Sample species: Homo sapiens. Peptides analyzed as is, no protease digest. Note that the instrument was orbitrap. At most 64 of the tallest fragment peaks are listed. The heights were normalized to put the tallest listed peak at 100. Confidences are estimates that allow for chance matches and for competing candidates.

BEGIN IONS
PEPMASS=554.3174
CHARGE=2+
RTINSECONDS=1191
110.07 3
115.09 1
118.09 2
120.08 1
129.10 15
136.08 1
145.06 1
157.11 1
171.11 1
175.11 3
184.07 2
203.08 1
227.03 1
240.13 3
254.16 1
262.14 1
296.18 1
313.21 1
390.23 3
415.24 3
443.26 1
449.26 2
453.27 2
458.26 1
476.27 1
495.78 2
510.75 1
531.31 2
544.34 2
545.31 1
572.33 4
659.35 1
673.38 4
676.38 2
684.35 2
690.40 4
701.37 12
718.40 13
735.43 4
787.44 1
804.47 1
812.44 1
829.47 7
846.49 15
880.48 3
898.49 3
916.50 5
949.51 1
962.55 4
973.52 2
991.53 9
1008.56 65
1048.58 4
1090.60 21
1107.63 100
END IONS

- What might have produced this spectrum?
  RRYLEKSGV
Match confidence: 99%

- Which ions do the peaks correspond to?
  - 118.09: y1
- 136.08: imm Y
- 175.11: y2
- 262.14: y3
- 296.18: b2-NH3
- 313.21: b2
- 390.23: y4
- 415.24: b6-NH3(2+)
- 458.26: b3-H2O
- 476.27: b3
- 495.78: b8(2+)
- 545.31: parent-H2O(2+)
- 572.33: b4-NH3
- 690.40: a5
- 701.37: b5-NH3
- 718.40: b5
- 829.47: b6-NH3
- 846.49: b6
- 916.50: b7-NH3
- 973.52: b8-NH3
- 1107.63: parent